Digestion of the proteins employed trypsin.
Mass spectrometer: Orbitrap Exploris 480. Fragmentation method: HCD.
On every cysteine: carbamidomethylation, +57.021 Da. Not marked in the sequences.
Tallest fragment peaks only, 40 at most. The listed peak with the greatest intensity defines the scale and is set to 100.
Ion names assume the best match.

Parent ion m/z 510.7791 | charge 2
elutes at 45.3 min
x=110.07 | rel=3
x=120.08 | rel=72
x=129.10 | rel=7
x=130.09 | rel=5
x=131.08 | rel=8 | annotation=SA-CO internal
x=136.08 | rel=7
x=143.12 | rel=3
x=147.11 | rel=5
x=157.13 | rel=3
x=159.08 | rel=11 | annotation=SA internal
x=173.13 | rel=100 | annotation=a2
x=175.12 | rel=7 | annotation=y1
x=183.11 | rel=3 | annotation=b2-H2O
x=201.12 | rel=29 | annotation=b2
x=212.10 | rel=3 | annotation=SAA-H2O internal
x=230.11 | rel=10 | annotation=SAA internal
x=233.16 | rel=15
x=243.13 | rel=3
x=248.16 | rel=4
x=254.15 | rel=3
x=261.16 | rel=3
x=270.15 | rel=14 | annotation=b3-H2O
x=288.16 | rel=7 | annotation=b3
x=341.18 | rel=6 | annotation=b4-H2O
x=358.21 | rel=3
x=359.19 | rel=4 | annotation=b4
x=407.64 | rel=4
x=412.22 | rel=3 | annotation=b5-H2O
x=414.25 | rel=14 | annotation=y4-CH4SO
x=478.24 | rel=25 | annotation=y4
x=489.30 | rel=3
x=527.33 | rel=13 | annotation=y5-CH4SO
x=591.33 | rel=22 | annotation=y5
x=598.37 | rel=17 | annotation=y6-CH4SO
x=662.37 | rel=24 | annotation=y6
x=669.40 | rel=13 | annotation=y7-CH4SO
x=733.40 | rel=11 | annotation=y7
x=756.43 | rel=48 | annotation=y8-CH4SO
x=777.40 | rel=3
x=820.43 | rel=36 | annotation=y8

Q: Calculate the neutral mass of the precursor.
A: It is 1019.544 Da, since (m/z − 1.00728) × 2 gives that value.

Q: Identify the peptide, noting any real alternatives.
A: SLSAALGM[Oxidation]VR
Match confidence: 99%

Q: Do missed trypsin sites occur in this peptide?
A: No, none.